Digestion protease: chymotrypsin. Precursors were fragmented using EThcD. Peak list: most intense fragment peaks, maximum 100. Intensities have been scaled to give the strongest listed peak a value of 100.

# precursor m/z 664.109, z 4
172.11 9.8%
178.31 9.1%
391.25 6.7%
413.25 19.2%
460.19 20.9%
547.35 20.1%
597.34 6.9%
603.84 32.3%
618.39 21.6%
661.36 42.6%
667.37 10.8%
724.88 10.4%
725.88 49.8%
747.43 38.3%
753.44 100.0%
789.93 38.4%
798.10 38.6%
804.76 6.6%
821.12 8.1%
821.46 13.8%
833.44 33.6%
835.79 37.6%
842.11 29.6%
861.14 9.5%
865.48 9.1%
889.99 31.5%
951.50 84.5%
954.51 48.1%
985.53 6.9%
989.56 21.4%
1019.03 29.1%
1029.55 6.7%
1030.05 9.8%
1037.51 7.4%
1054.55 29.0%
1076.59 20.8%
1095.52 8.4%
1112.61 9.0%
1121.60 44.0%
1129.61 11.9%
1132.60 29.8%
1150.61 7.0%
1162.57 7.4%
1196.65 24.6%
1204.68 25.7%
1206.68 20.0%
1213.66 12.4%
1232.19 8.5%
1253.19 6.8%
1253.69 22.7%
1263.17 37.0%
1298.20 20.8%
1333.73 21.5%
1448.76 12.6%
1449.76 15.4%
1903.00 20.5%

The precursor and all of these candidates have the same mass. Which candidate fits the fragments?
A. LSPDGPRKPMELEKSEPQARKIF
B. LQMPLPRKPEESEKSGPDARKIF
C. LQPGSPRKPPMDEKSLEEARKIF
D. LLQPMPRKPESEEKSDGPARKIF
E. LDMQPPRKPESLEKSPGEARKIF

C.

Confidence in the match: confident, 99%
Annotated peaks:
ion	m/z
c7	753.44
z16(2+)	951.50
c13(2+)	725.88
c17(2+)	954.51
z19(2+)	1121.60
c12(2+)	661.36
c21(3+)	798.10
c14(2+)	789.93
z6	747.43
c22(3+)	835.79
c15(2+)	833.44
c11(2+)	603.84
c16(2+)	889.99
c20(2+)	1132.60
z22(3+)	842.11
c18(2+)	1019.03
c19(2+)	1054.55
z10	1204.68
c21(2+)	1196.65
z5	618.39
z11	1333.73
z8	989.56
z9	1076.59
z16+H	1903.00
z4	547.35
c11	1206.68
c4	413.25
z12+H	1449.76
z12	1448.76
y19(2+)	1129.61
z11(2+)	667.37
z12(2+)	724.88
z17(2+) iso1	1030.05
c6	597.34
c22(2+)	1253.19
z3	391.25
z17(2+)	1029.55
y21(3+)	804.76